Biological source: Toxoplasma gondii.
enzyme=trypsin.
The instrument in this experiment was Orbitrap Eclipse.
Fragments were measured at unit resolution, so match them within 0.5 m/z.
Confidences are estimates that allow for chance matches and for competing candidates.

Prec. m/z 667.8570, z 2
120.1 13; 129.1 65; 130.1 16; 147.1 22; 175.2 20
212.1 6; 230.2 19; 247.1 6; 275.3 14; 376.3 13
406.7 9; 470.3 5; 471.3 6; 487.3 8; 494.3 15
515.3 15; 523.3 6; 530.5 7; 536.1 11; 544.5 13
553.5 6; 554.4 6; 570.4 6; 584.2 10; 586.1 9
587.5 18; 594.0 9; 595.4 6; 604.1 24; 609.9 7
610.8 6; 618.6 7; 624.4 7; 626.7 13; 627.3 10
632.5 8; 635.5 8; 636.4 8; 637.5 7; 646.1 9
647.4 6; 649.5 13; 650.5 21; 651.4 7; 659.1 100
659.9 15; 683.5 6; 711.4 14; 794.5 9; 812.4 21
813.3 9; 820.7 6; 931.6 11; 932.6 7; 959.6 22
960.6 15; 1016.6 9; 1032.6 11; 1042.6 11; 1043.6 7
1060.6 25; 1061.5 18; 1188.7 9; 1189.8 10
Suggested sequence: NRDEPVTFTKK
Probability: 75%
Not ruled out: NDREPVTFTKK (20%)
These differ by one swap of neighbours.
Precursor neutral mass: 1333.699 Da
Labelled peaks under the best match: [(659.1, "prec-H2O 2+"), (129.1, "y1-H2O"), (1060.6, "b9"), (959.6, "b8"), (147.1, "y1"), (812.4, "b7"), (1061.5, "b9 iso1"), (960.6, "b8 iso1"), (515.3, "b4"), (275.3, "y2"), (711.4, "b6"), (376.3, "y3"), (120.1, "imm F"), (1032.6, "a9"), (1042.6, "b9-H2O"), (931.6, "y8-H2O or a8"), (406.7, "b7 2+"), (1188.7, "b10"), (813.3, "b7 iso1"), (794.5, "b7-H2O"), (487.3, "a4"), (624.4, "y5"), (523.3, "y4"), (820.7, "y7"), (595.4, "b5-NH3"), (683.5, "a6")]